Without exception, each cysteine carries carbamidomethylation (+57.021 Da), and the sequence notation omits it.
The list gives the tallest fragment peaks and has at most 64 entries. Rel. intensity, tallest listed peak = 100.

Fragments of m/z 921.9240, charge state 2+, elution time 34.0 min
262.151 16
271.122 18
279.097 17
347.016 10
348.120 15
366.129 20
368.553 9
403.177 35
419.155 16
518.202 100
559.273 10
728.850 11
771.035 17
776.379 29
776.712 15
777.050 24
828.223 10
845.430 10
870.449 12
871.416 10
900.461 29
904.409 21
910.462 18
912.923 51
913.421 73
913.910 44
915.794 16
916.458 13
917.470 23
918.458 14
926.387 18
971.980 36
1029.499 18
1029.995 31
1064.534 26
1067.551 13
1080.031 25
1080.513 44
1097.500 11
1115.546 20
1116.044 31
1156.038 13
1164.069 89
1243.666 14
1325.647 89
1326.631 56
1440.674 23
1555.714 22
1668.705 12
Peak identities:
262.151 → y2 +SR
917.470 → y6
1064.534 → y7 +F
1325.647 → y9 +NF
1440.674 → y10 +D
1555.714 → y11 +D
403.177 → b3 +MRD
518.202 → b4 +D
926.387 → b7 +NFF
1668.705 → b12
271.122 → b2-NH3
912.923 → precursor-H2O++
913.421 → precursor-NH3++
559.273 → int. FGK(bio)
Rank 1: MRDDNFFGK(bio)LMSR (90%)
Chemical formula: C79H123N23O22S3
Calculated monoisotopic mass: 1841.8375 Da
Intensity explained: 40%
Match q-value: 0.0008
Neutral mass: 1841.833 Da

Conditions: The biological source of the sample is Myxococcus xanthus. Sample conditions: material: cells; treatment: biotin 100 µM and cephalexin 35 µg/ml; time: 4 h; medium: 1% CTT liquid medium; extract: streptavidin enrichment of biotinylated proteins, on-bead tryptic digest. Enzyme used for proteolysis: trypsin. Instrument: Orbitrap Exploris 480; fragmentation: HCD.